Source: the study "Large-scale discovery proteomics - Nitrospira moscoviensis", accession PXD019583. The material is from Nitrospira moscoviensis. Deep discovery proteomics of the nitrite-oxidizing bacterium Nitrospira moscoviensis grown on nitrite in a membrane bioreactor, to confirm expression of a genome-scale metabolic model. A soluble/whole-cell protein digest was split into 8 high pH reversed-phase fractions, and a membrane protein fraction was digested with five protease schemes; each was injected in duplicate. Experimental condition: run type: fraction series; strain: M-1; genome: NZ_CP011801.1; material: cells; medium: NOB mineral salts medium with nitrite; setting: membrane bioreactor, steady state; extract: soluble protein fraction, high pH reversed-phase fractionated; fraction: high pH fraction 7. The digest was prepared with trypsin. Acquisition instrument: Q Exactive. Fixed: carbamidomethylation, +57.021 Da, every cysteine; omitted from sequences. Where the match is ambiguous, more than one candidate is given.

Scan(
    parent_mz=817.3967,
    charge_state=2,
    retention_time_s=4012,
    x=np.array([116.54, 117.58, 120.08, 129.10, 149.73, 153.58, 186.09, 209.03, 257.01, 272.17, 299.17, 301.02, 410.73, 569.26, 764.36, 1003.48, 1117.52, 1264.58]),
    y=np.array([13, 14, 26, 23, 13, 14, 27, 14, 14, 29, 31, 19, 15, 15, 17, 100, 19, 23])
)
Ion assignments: 120.08: imm. F, 186.09: internal AN, 299.17: b3, 764.36: y7, 1003.48: y10, 1117.52: y11, 1264.58: y12
Best match: LANAFNPAAAAGVMCR - 90%
Modifications: only the fixed ones
Formula: C69H112N22O20S2
Calculated mass: 1632.7865 Da
Backbone bonds with an ion: 5 of 15